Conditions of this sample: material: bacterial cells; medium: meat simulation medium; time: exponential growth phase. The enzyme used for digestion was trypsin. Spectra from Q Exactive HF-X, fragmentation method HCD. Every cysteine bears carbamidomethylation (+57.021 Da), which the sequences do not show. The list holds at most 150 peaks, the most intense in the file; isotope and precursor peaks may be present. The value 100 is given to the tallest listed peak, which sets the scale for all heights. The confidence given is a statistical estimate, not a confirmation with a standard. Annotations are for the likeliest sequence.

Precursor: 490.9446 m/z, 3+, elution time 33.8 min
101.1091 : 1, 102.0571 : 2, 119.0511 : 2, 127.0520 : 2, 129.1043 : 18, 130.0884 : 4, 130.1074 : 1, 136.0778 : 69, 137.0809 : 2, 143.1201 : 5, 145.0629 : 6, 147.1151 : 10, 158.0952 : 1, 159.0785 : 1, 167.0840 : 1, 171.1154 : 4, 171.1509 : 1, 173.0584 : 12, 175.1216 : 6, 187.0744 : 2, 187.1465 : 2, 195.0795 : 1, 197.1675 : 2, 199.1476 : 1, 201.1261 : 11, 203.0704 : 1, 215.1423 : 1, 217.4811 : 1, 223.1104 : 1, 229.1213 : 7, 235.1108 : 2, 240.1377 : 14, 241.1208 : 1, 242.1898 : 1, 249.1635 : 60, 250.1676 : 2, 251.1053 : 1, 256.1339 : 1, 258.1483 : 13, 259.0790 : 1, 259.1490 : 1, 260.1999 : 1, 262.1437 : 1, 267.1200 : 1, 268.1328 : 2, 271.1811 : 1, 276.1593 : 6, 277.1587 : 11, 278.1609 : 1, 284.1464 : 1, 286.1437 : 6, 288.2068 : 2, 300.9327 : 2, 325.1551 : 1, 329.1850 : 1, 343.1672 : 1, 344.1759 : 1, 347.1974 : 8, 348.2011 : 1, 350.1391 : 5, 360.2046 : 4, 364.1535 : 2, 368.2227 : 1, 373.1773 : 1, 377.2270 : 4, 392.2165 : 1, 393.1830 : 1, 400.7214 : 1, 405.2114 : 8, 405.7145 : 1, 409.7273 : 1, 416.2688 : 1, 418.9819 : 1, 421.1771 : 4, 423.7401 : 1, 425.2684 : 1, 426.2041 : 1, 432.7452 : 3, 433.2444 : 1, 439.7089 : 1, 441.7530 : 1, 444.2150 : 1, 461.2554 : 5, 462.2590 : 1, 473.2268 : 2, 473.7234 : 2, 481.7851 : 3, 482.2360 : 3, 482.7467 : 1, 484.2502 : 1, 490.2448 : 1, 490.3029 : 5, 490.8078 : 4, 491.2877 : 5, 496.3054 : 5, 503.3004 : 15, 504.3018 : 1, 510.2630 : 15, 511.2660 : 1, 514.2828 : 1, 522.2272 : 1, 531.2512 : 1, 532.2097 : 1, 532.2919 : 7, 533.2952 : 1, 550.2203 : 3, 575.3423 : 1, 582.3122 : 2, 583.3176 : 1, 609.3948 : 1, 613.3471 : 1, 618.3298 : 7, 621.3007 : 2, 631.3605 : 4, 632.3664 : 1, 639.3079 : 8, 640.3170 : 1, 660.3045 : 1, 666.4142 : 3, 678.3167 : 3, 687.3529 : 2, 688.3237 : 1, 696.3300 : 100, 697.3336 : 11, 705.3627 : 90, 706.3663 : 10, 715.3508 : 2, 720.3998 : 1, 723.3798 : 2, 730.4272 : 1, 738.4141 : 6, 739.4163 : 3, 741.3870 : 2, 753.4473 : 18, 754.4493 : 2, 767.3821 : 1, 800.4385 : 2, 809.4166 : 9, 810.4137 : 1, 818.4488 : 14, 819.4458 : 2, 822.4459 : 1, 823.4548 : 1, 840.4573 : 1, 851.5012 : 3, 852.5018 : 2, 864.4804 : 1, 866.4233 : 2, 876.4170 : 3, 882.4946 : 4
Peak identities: y1 +R = 175.12, y4 +GAG = 360.20, y5 +T = 461.26, y6 +A = 532.29, y7 +V = 631.36, y8 +V = 730.43, b2 +EK = 258.15, b5^2 +PSE = 286.14, b7 +GI = 741.39, b8 +V = 840.46, y1-NH3 = 158.10, y6-H2O = 514.28, y7-H2O = 613.35, b2-H2O = 240.14, b2-NH3 = 241.12, b7-H2O = 723.38, b8-H2O = 822.45, a1 = 102.06, Imm-K = 101.11, b2 M+1 = 259.15, y5 M+1 = 462.26, y6 M+1 = 533.30, y7 M+1 = 632.37, b8-H2O M+1 = 823.45
Likeliest peptide: EKPSEGIVVATGAGR (0.90)
Modifications: none | Monoisotopic mass: 1469.7838 Da | Precursor error: +19.1 ppm | Backbone bonds with an ion: 8 of 14 | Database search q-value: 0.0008 | Species: Brochothrix thermosphacta | Residues the ladder does not order: E1-K2, P3-E5, G6-I7, G12-G14
Looks chimeric with: DGLGEYAEK [z=2] - y1 = 147.12, b2 = 173.06, y2 = 276.16, b4 = 343.17, y3 = 347.20, y4 = 510.26, y5 = 639.31, y6 = 696.33, y7 = 809.42